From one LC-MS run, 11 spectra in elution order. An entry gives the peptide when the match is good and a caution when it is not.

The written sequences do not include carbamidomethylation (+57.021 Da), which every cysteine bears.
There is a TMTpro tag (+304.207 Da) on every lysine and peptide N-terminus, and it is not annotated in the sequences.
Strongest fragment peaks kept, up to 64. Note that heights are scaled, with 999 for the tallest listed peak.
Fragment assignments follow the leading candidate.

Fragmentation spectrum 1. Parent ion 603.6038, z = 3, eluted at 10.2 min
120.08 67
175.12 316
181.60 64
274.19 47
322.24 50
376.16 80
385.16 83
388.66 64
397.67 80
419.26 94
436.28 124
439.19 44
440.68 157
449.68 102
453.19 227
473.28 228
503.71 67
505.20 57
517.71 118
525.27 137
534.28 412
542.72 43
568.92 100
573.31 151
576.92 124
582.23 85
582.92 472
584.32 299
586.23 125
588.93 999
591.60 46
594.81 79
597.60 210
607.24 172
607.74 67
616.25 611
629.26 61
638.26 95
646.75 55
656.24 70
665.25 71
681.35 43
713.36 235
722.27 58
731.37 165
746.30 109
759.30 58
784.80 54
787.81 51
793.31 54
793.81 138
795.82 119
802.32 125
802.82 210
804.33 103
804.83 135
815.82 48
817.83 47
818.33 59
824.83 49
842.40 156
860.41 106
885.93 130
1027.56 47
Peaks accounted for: y(1) (175.12), y(2) (274.19), y(4) (473.28), y(6)²⁺ (385.16), y(7)²⁺ (449.68), y(10)²⁺ (638.26), b(1) (419.26), b(2) (534.28), b(3) (681.35), y(6)-H2O²⁺ (376.16), y(7)-H2O²⁺ (440.68), y(8)-H2O²⁺ (505.20), y(10)-H2O²⁺ (629.26), precursor-H2O³⁺ (597.60), imm F (120.08)
Peptide matches:
#1 NDFTEEEEAQVR with a calcium ion in place of two protons (+37.947 Da) (unlocalised) (high)
Protein's organism: Mus musculus

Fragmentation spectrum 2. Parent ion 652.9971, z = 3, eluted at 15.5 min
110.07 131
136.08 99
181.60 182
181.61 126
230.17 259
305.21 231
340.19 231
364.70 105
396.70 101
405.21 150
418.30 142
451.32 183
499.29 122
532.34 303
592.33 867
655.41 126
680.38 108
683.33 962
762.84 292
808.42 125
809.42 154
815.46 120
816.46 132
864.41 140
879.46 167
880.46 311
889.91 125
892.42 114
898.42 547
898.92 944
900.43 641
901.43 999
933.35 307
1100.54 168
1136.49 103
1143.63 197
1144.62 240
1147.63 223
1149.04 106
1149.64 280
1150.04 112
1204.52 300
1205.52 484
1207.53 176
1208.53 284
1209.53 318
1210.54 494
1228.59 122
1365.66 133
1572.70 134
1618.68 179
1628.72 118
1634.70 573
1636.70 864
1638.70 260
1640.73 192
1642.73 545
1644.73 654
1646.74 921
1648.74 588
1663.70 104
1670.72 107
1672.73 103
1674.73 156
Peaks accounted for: nothing assigned
Peptide matches: unknown

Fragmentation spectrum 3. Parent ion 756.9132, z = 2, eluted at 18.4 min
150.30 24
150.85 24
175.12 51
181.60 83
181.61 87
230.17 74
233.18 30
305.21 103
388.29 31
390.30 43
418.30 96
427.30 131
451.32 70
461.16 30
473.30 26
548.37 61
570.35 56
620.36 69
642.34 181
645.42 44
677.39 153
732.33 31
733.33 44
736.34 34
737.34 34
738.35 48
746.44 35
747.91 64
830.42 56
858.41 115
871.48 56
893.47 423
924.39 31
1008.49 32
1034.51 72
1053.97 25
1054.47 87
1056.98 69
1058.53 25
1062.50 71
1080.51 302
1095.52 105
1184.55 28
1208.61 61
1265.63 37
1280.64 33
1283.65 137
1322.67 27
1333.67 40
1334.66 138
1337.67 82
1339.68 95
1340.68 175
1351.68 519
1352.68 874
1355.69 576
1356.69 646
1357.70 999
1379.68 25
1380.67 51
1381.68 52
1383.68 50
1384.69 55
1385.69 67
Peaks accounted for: y(1) (451.32), y(5) (893.47), y(6) (1008.49), y(7) (1095.52), b(1) (418.30), b(3) (620.36), b(5) (858.41), b(7) (1062.50), a(1) (390.30), a(5) (830.42), a(7) (1034.51), precursor-H2O²⁺ (747.91), cleaved tag (305.21)
Peptide matches:
#1 ISDSEGFK, carrying a sodium ion in place of a proton (+21.982 Da) at an undetermined site (low)

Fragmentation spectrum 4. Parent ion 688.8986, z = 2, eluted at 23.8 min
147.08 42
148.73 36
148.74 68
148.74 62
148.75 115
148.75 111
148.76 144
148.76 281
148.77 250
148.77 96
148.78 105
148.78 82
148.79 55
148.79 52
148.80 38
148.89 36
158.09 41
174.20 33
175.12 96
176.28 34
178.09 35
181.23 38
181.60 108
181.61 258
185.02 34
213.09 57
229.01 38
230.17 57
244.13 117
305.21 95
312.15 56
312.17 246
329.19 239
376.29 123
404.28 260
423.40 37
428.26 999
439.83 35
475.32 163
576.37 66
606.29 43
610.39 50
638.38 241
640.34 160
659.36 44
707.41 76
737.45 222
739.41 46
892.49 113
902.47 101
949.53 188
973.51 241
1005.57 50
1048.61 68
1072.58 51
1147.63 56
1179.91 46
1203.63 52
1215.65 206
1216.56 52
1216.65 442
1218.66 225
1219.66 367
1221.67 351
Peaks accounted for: y(1) (175.12), y(3) (329.19), y(4) (428.26), y(6) (640.34), y(7) (739.41), y(8) (902.47), y(9) (973.51), b(1) (404.28), b(2) (475.32), b(3) (638.38), b(4) (737.45), b(6) (949.53), b(7) (1048.61), y(1)-NH3 (158.09), y(3)-NH3 (312.17), a(1) (376.29), a(3) (610.39), int(PD) (213.09), int(VPD) (312.15), cleaved tag (305.21)
Peptide matches:
#1 VAYVPDVPGR (very high)
Mods: only the fixed ones; Explained intensity: 44%; Protein's organism: Mus musculus; Peptide ends: one end was not made by the enzyme; Residues whose order the peaks leave open: P5-D6, P8-G9

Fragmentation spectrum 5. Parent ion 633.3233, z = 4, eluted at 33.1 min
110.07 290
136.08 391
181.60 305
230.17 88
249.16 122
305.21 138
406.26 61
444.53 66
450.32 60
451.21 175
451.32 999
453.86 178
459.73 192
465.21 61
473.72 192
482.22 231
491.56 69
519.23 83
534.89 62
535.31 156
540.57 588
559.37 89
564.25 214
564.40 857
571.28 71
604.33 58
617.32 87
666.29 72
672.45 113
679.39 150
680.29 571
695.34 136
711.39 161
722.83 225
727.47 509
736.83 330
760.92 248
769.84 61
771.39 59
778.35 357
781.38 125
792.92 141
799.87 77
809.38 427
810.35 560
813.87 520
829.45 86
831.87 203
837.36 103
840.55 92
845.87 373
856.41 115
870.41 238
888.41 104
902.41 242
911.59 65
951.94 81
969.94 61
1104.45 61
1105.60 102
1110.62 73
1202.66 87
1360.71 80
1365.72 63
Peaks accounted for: nothing assigned
Peptide matches: not identified

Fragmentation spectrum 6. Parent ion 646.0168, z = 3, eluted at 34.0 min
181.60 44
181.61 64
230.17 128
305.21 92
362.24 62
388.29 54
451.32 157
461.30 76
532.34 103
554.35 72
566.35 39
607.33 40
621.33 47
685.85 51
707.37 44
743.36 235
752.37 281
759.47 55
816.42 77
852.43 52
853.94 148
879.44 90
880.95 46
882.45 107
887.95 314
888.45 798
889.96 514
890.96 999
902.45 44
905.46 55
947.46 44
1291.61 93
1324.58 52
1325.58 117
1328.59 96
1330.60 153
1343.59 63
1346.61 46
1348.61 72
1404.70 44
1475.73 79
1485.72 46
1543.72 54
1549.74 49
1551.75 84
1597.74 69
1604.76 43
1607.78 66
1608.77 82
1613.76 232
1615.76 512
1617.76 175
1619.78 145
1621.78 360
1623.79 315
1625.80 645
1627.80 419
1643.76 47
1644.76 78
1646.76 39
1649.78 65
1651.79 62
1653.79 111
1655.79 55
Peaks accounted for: y(1) (451.32), y(2) (566.35), y(5) (947.46), y(8) (1291.61), y(9) (1404.70), y(10) (1475.73), b(1) (362.24), b(2) (461.30), b(3) (532.34), b(5) (759.47), b(11) (1485.72), cleaved tag (305.21)
Peptide matches:
#1 GVAINMVTEEDK with a sodium ion in place of a proton (+21.982 Da); the site is not settled (low)

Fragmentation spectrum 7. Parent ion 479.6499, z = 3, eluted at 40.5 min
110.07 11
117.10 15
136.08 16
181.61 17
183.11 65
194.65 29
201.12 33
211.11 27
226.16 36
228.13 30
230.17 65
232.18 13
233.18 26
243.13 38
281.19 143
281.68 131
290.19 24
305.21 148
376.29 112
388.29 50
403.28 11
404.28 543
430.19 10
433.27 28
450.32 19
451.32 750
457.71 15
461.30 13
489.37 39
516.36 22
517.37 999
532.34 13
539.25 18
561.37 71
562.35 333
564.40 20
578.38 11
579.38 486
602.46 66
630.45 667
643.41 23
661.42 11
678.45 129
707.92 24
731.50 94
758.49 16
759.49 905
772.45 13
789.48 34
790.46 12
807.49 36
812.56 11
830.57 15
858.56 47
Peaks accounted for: y(1) (451.32), y(1)²⁺ (226.16), y(2) (579.38), y(2)²⁺ (290.19), y(3) (678.45), y(4) (807.49), b(1) (404.28), b(2) (517.37), b(3) (630.45), b(4) (759.49), b(5) (858.56), y(2)-H2O (561.37), y(2)-NH3 (562.35), y(2)-NH3²⁺ (281.68), y(3)-NH3 (661.42), y(4)-H2O (789.48), y(4)-NH3 (790.46), a(1) (376.29), a(2) (489.37), a(3) (602.46), a(4) (731.50), a(5) (830.57), int(VQ) (228.13), int(LE) (243.13), cleaved tag (305.21)
Peptide matches:
#1 VLLEVQK (very high)
Mods: only the fixed ones; Explained intensity: 88%; Protein's organism: Mus musculus; Peptide ends: one end was not made by the enzyme; Residues whose order the peaks leave open: none

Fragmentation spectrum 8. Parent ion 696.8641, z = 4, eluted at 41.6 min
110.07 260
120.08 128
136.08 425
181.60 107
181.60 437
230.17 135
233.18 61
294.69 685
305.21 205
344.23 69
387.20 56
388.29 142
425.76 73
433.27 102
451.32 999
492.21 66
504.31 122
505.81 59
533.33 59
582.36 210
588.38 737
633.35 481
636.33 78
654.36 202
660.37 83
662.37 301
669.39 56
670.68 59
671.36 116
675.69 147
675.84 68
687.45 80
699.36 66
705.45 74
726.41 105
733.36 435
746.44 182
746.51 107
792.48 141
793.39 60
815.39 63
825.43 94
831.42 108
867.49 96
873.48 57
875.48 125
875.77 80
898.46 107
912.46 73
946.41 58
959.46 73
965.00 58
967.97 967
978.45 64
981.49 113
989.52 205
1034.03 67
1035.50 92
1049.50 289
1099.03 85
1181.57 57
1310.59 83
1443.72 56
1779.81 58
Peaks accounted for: y(1) (451.32), y(2) (588.38), y(2)²⁺ (294.69), y(3) (687.45), y(3)²⁺ (344.23), y(4)²⁺ (425.76), y(9)²⁺ (660.37), y(11)²⁺ (793.39), y(13)²⁺ (898.46), b(1) (433.27), b(2) (504.31), b(3) (633.35), b(4) (746.44), b(5) (875.48), b(6) (989.52), imm H (110.07), imm Y (136.08), cleaved tag (305.21)
Peptide matches:
#1 QAEIENPLEDPVTGDYVHK and a sodium ion in place of a proton (+21.982 Da), position not fixed by the fragments (high)
Protein's organism: Mus musculus

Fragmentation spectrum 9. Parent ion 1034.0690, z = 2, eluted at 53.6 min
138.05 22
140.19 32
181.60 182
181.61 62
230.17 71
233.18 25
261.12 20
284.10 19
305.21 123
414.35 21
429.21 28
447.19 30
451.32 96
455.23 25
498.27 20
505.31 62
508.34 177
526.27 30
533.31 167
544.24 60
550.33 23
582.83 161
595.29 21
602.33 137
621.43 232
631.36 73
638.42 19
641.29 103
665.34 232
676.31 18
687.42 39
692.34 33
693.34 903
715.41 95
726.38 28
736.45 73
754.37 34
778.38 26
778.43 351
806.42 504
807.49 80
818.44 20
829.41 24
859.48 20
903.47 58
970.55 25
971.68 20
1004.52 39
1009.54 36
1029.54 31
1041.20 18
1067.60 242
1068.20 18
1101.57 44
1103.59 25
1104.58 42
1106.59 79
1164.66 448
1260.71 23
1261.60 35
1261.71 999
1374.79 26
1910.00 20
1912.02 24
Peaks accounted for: y(1) (451.32), y(2) (508.34), y(3) (621.43), y(4) (736.45), y(5) (807.49), y(6) (970.55), y(7) (1067.60), y(8) (1164.66), y(8)²⁺ (582.83), y(9) (1261.71), y(9)²⁺ (631.36), y(10) (1374.79), b(2) (533.31), b(3) (693.34), b(4) (806.42), b(5) (903.47), a(2) (505.31), a(3) (665.34), a(4) (778.43), int(PY) (261.12), int(PPYA) (429.21), int(PYAD) (447.19), int(PPPY) (455.23), int(PPPYA) (526.27), int(PPYAD) (544.24), int(PPPYAD) (641.29), cleaved tag (305.21)
Peptide matches:
#1 PMCIPPPYADLGK (very high)
Mods: only the fixed ones; Explained intensity: 79%; Protein's organism: Mus musculus; Residues whose order the peaks leave open: P1-M2

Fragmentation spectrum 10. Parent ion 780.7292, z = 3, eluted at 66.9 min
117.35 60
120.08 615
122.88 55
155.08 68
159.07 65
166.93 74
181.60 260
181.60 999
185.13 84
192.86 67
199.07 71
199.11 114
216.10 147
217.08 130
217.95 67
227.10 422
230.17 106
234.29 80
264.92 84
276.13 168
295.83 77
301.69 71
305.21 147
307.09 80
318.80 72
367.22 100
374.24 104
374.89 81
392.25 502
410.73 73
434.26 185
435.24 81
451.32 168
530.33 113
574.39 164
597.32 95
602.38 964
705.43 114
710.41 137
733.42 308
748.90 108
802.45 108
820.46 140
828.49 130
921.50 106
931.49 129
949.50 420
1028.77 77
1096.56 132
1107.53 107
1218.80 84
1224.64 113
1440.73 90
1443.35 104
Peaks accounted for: b(1) (392.25), b(3) (602.38), b(4) (733.42), b(5) (820.46), b(6) (949.50), b(7) (1096.56), b(8) (1224.64), b(5)-H2O (802.45), b(6)-H2O (931.49), a(3) (574.39), a(4) (705.43), a(6) (921.50), imm F (120.08), cleaved tag (305.21)
Peptide matches:
#1 SPLMSEFQSQISSNPELAA (high)
Mods: only the fixed ones; Explained intensity: 43%; Protein's organism: Mus musculus; Peptide ends: one end was not made by the enzyme; Residues whose order the peaks leave open: P2-L3, S9-A19

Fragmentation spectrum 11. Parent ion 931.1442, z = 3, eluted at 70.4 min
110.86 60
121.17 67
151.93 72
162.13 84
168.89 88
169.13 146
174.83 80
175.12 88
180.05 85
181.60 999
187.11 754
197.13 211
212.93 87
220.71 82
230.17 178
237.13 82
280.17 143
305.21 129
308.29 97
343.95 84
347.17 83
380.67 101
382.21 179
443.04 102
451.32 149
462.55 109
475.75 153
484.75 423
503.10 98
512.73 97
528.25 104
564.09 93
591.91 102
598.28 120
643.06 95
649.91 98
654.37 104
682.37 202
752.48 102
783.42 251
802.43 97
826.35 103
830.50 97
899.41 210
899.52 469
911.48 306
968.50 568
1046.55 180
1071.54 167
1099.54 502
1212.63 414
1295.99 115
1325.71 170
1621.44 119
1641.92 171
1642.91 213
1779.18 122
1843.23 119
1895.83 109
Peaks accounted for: y(2) (187.11), b(3) (682.37), b(4) (783.42), b(5) (911.48), b(6) (968.50), b(7) (1099.54), b(8) (1212.63), b(9) (1325.71), a(3) (654.37), a(7) (1071.54), int(PVGQ) (382.21), int(PTVNGE) (598.28), cleaved tag (305.21)
Peptide matches:
#1 TEFTQGMILPTVNGESVDPVGQPA (high)
Mods: only the fixed ones; Explained intensity: 36%; Protein's organism: Mus musculus; Peptide ends: one end was not made by the enzyme; Residues whose order the peaks leave open: T1-F3, P10-Q22, P23-A24

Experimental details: The sample was sourced from Mus musculus. The study develops a luminescence-based high-throughput assay for GLUT4 translocation and identifies a small-molecule insulin sensitizer that acts through Unc119 proteins, independently of PPAR. Proteomics samples were TMTpro 16-plex labelled, pooled and fractionated, so each run holds a mix of conditions. Sample conditions: multiplex: pooled TMTpro-16plex channels of mixed experimental conditions. The digest was prepared with trypsin. Fragment spectra were generated by HCD and measured on Orbitrap Eclipse.